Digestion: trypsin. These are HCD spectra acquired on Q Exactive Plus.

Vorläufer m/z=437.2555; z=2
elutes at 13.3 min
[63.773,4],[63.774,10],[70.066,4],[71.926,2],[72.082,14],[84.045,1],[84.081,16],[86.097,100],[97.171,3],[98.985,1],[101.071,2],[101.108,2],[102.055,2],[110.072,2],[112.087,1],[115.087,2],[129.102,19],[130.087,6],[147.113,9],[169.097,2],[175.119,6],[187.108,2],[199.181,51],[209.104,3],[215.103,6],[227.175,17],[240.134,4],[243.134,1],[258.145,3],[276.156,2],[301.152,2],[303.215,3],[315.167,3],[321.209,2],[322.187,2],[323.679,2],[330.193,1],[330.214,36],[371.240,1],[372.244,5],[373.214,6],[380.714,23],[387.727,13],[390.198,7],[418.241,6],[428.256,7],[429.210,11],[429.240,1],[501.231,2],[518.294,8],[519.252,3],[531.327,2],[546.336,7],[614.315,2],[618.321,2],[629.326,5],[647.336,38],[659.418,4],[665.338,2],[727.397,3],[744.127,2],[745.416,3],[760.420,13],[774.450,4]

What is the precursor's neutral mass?
872.496 Da, i.e. (m/z − 1.00728) × 2.

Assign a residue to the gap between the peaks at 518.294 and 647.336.
Between the peaks lies a gap of 129.042, matching glutamate (E), for which the residue mass is 129.043.

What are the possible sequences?
LLEKNEK, very high, 99%

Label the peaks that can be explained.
{"86.10": "immonium L/I", "199.18": "a2+", "647.34": "y5+", "380.71": "y6++", "129.10": "y1-H2O+", "227.18": "b2+", "84.08": "immonium K-NH3", "760.42": "y6+", "147.11": "y1+", "518.29": "y4+", "390.20": "y3+", "130.09": "y1-NH3+", "629.33": "y5-H2O+", "315.17": "y5-H2O++", "258.15": "y2-H2O+", "727.40": "b6+", "101.11": "immonium K", "102.06": "immonium E", "501.23": "int EKNE", "276.16": "y2+", "84.05": "immonium E-H2O", "243.13": "int LE"}

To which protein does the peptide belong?
DNA-directed RNA polymerase I subunit RPA1 (RpI1, P91875), residues 173 to 179.

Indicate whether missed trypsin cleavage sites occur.
1, namely after K4.